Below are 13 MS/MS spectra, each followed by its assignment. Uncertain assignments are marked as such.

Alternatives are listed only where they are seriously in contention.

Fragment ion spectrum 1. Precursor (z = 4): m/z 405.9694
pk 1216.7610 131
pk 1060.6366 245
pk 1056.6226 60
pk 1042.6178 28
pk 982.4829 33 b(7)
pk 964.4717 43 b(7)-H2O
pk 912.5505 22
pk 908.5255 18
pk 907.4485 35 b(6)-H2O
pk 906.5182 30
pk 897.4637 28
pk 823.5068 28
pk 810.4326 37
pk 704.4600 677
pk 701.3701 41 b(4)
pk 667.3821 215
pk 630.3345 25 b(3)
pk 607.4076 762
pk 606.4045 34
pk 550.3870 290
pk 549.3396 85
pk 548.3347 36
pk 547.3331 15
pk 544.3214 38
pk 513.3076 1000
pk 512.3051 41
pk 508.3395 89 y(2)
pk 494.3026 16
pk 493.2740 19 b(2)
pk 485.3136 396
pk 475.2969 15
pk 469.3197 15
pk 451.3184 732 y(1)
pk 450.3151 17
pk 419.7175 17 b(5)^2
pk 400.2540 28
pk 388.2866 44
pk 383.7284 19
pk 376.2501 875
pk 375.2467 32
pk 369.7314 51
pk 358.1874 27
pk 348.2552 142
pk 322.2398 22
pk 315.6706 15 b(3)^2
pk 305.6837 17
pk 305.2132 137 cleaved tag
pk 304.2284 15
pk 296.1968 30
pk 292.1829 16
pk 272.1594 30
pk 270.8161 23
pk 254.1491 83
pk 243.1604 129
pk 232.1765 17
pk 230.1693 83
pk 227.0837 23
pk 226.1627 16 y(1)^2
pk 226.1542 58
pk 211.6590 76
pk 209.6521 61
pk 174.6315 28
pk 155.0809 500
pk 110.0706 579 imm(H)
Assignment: [+304.2071]-MGHAHSGMGK[+304.2071]
Chance of being right: 0.85
Mods: a TMTpro tag on the N-terminus and a TMTpro tag on K10 | Precursor error: -2.2 ppm | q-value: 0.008

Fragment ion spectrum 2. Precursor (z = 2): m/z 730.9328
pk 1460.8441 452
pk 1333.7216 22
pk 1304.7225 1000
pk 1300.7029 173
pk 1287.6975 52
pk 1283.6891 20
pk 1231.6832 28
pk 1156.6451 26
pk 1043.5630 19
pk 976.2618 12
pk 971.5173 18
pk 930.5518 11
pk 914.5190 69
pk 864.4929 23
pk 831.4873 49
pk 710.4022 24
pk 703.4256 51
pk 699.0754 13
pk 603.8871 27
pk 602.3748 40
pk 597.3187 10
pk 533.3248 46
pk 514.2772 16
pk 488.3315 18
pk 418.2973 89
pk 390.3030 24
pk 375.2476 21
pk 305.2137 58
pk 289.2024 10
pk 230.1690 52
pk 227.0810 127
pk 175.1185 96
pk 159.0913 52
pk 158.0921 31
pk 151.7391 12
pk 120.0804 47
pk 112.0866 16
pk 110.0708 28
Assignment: no reliable match

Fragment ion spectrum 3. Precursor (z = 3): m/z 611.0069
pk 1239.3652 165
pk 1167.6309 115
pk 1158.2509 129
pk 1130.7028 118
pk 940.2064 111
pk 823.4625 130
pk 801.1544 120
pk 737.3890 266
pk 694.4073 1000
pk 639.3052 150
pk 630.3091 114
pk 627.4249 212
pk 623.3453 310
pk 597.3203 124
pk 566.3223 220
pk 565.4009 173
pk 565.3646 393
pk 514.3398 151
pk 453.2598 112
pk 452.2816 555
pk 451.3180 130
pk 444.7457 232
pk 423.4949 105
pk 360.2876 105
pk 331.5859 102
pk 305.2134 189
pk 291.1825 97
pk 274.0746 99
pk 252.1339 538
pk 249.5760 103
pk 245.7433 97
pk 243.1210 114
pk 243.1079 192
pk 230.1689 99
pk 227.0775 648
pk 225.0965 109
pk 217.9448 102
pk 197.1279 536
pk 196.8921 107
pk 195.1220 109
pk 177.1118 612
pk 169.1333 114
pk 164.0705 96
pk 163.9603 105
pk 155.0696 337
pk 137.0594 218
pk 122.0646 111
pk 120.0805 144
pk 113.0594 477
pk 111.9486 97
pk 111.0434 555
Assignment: no confident match

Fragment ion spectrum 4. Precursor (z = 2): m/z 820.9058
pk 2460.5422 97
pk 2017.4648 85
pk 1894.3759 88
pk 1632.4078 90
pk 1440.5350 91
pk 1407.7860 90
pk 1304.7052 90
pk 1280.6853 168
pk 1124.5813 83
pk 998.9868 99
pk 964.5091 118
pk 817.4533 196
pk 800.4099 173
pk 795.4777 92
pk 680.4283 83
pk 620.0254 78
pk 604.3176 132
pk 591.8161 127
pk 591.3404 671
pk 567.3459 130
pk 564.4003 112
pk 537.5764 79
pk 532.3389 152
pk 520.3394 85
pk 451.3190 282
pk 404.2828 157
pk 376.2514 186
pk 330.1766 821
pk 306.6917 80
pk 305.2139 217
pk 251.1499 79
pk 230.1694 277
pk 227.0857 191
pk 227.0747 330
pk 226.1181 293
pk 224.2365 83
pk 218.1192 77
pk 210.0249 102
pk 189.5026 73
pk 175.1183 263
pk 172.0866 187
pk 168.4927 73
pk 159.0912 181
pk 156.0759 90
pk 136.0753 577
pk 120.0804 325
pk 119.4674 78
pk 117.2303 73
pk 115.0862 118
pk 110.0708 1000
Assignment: unidentified

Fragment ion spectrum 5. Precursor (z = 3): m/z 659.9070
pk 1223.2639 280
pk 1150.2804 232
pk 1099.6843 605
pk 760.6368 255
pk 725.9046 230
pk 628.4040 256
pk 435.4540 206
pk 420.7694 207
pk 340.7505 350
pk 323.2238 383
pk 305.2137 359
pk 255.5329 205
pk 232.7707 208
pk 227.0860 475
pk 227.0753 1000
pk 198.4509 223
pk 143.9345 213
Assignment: unidentified

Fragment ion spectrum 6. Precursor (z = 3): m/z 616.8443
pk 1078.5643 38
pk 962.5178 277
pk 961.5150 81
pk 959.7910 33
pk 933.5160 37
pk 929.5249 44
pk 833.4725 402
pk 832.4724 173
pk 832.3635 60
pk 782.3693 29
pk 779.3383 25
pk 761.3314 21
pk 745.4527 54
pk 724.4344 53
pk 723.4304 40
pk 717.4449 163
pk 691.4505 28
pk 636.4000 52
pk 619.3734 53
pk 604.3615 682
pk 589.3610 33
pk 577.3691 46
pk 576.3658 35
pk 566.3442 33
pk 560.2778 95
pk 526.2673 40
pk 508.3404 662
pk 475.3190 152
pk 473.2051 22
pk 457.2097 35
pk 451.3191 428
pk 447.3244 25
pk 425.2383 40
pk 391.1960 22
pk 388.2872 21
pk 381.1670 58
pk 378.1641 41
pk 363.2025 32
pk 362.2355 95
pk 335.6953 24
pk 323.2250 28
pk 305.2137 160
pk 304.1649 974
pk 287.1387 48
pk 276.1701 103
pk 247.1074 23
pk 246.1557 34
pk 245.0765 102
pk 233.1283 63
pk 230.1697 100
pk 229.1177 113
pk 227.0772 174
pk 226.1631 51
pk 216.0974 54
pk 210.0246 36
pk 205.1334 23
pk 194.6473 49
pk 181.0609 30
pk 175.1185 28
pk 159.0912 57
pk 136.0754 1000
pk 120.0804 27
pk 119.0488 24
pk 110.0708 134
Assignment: no peptide assigned

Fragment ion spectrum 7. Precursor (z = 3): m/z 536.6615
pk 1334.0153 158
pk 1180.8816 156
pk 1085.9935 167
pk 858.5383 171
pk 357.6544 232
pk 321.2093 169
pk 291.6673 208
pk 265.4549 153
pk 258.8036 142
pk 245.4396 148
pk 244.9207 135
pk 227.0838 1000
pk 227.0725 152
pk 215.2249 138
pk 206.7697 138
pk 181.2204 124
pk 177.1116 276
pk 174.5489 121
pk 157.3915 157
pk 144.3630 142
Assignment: not identified

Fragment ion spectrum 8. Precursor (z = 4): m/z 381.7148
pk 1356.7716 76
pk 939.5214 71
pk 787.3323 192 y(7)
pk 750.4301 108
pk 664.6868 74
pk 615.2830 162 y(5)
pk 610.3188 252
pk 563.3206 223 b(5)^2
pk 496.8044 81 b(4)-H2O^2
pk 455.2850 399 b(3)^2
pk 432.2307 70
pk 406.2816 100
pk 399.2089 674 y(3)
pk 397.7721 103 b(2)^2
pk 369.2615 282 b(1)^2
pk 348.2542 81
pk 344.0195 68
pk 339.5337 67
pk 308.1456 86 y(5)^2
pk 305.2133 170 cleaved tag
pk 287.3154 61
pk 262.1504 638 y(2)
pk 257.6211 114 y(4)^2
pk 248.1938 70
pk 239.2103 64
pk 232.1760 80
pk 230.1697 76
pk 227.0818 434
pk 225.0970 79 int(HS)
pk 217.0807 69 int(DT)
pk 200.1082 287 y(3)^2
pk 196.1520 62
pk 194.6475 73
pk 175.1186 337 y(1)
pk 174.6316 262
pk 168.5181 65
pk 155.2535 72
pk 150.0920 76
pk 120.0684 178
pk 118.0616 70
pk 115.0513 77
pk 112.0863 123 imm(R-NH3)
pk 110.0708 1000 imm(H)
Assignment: [+304.2071]-K[+304.2071]GDTDHSR
Chance of being right: 0.98
Mods: a TMTpro tag on the N-terminus and a TMTpro tag on K1 | Precursor error: -3.1 ppm | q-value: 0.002

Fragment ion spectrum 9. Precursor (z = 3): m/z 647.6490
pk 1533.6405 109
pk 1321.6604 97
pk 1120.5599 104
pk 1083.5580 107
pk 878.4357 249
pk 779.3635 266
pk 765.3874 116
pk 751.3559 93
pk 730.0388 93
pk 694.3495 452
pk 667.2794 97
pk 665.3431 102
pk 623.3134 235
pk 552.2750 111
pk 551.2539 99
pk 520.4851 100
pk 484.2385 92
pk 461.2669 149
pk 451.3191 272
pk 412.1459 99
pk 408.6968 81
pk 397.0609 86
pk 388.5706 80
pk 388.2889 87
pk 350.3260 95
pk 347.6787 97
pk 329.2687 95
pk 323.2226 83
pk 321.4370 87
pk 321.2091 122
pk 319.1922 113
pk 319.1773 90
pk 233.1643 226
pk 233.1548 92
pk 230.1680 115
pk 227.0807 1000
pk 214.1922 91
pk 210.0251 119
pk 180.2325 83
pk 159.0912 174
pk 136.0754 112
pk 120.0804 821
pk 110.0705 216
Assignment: no reliable match

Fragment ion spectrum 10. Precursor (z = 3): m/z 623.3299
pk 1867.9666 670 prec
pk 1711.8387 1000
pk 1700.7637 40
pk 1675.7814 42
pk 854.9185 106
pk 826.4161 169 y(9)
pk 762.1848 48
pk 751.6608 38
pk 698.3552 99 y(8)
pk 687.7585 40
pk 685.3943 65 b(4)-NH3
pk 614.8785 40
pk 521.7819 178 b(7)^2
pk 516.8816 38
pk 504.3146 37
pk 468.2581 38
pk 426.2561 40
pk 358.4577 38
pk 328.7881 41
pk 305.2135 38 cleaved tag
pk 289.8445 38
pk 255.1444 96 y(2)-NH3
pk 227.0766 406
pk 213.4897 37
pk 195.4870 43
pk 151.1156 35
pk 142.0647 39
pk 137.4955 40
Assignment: [+304.2071]-RGPSPQDQSGPGGAPR
Chance of being right: 0.60

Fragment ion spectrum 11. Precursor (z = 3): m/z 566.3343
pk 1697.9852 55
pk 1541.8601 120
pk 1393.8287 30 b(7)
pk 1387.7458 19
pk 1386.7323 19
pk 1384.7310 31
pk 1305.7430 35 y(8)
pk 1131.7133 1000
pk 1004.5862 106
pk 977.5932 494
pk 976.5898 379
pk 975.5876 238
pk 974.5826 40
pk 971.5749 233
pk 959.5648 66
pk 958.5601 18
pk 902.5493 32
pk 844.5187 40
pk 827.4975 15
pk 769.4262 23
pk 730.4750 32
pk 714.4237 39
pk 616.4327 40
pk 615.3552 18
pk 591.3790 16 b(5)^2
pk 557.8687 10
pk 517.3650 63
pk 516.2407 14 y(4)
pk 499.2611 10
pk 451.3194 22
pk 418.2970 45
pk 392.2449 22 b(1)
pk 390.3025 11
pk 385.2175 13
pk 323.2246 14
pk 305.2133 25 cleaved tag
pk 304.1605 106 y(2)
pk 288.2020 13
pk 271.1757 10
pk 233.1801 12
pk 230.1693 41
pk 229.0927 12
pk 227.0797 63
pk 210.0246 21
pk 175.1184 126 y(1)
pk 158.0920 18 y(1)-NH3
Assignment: [+304.2071]-SPFLK[+304.2071]PDER
Chance of being right: 0.65

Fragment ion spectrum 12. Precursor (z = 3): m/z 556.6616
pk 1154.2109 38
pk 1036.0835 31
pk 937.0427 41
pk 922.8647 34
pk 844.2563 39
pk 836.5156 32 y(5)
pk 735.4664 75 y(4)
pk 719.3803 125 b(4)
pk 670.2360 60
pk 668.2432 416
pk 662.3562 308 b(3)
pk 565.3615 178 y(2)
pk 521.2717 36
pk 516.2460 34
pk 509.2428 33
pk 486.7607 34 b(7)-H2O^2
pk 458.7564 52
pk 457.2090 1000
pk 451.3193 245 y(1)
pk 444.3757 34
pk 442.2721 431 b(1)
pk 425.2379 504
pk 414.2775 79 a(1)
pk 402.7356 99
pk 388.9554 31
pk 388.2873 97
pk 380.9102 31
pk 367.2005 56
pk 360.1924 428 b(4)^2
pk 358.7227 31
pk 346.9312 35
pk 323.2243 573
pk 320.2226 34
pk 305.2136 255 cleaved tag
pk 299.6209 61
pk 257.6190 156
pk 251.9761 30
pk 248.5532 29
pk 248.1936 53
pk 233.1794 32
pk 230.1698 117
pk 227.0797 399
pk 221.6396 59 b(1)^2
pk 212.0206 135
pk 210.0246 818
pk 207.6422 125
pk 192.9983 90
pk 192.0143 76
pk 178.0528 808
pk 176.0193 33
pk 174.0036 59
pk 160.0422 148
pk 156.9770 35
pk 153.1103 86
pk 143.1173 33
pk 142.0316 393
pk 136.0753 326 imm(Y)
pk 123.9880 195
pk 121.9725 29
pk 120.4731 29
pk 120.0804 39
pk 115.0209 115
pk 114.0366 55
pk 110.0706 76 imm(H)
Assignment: [+304.2071]-HYGGLTGLNK[+304.2071]
Chance of being right: 0.85
Mods: a TMTpro tag on the N-terminus and a TMTpro tag on K10 | Precursor error: -1.3 ppm | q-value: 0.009

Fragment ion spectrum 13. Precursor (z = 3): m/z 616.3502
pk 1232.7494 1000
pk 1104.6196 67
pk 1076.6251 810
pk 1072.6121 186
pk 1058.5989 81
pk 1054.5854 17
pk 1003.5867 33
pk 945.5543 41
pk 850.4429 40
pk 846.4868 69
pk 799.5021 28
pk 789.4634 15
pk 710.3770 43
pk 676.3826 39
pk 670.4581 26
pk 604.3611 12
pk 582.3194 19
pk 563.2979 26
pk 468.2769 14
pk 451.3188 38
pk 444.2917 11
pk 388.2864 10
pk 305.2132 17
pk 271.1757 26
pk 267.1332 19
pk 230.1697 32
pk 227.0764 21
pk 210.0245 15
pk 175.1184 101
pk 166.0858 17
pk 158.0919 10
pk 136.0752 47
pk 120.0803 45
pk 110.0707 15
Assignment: no peptide assigned

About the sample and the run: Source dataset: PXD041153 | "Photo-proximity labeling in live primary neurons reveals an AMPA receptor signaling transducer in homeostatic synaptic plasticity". Organism: Rattus norvegicus. The digestion used trypsin. The data come from Orbitrap Exploris 480. Note that fragments of known charge are reported as if singly charged.